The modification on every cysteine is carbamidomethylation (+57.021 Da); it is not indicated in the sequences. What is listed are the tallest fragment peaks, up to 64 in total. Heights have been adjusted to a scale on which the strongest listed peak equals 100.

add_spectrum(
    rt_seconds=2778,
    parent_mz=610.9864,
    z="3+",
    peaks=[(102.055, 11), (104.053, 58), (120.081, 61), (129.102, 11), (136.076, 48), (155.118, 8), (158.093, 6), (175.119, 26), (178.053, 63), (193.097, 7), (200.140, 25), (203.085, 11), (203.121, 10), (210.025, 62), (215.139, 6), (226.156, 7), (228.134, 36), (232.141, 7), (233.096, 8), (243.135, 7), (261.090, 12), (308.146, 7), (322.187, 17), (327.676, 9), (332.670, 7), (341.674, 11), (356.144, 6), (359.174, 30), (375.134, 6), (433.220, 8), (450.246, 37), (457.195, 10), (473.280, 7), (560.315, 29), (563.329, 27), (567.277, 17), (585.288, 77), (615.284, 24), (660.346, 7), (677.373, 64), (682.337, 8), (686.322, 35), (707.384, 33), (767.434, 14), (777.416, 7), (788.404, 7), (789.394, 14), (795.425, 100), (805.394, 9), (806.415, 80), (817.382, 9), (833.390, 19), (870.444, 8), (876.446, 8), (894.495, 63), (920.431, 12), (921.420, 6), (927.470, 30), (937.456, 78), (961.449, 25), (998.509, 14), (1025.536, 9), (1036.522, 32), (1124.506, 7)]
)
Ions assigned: {"175.119": "y(1) +R", "322.187": "y(2) +F", "450.246": "y(3) +Q", "563.329": "y(4) +I", "677.373": "y(5) +N", "806.415": "y(6) +E", "937.456": "y(7) +M", "1036.522": "y(8) +V", "226.156": "b(2) +KP", "585.288": "b(5) +EET", "682.337": "b(6) +P", "341.674": "b(6)²⁺", "795.425": "b(7) +I", "894.495": "b(8) +V", "1025.536": "b(9) +M", "158.093": "y(1)-NH3", "433.220": "y(3)-NH3", "660.346": "y(5)-NH3", "788.404": "y(6)-H2O", "789.394": "y(6)-NH3", "920.431": "y(7)-NH3", "567.277": "b(5)-H2O", "332.670": "b(6)-H2O²⁺", "777.416": "b(7)-H2O", "767.434": "a(7)", "200.140": "NI-CO internal", "228.134": "NI internal", "233.096": "ME-CO internal", "261.090": "ME internal", "356.144": "PEE internal", "375.134": "MEN internal", "457.195": "PEET internal", "102.055": "E immonium", "104.053": "M immonium", "120.081": "F immonium"}
Candidate sequences:
1. KPEETPIVMENIQFR - 0.99
Modified residues: none
Chemical formula: C81H131N21O25S
Cleavages seen: 11 of 14
Order not shown by the fragments: K1-P2, E3-T5

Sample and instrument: Enzymatic digestion was performed using trypsin. Acquisition: HCD on Q Exactive.